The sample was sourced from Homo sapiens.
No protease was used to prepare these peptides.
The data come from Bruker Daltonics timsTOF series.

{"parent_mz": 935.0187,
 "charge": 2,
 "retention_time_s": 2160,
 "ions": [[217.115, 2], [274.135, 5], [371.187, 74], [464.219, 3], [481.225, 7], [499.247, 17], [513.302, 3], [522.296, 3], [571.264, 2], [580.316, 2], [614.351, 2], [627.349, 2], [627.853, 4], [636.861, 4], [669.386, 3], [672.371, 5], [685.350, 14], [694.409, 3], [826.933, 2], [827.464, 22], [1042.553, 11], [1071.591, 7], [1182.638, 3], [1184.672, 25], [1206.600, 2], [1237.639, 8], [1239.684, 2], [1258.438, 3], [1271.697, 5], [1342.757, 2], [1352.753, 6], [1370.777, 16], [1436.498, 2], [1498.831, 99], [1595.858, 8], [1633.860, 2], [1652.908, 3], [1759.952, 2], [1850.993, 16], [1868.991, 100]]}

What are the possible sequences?
- ITGQIRGTPFISVQPGPT, probability 90%

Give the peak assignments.
y2 at 217.115 | y3 at 274.135 | y4 at 371.187 | y5-H2O at 481.225 | y5 at 499.247 | b5 at 513.302 | y6-H2O at 580.316 | b12-H2O 2+ at 627.349 | b12-NH3 2+ at 627.853 | b6 at 669.386 | int PFISVQ at 672.371 | y7 at 685.350 | b16 2+ at 826.933 | b8 at 827.464 | y10 at 1042.553 | b10 at 1071.591 | y12-H2O at 1182.638 | b11 at 1184.672 | b12 at 1271.697 | a13 at 1342.757 | b13-H2O at 1352.753 | b13 at 1370.777 | b14 at 1498.831 | b15 at 1595.858 | b16 at 1652.908 | prec at 1868.991